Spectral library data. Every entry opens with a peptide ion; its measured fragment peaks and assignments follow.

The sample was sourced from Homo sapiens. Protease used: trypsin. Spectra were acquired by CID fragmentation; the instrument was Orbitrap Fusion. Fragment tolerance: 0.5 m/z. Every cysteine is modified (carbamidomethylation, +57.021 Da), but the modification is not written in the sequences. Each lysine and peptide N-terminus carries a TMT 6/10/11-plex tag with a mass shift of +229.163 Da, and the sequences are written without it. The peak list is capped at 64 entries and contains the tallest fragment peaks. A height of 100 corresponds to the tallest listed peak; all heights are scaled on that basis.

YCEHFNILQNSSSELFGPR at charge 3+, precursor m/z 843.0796
376.14(4)
410.09(4)
476.35(5) = y4
490.37(4) = y9++
540.67(10) = b6++
546.45(5)
583.30(7)
596.42(3)
597.55(12) = b7++
654.02(6)
659.59(6)
694.12(4)
709.68(3)
717.76(10) = b9++
718.50(8) = y6
727.08(3)
749.26(3)
775.22(3)
777.68(5)
781.21(3)
792.52(3)
805.50(4) = y7
806.35(4)
811.11(100)
816.28(7)
821.27(5)
823.41(4)
825.11(4)
826.21(4)
827.53(3)
828.55(3)
830.73(9)
831.80(6)
832.48(4)
833.99(8)
868.15(5)
883.44(7)
886.95(4)
890.73(3)
892.42(3) = y8
893.67(3)
920.78(3)
926.12(3)
935.36(7)
936.63(5)
940.31(3)
953.92(3)
959.44(3)
967.49(3)
976.89(3)
978.92(5)
981.98(3)
991.47(4)
1001.20(5)
1012.65(3)
1026.34(3)
1071.20(3)
1093.54(13) = y10
1094.79(3)
1100.27(4) = b16++
1185.78(3)
1186.64(3)
1221.63(5) = y11
1334.65(4) = y12
Posterior probability: 99%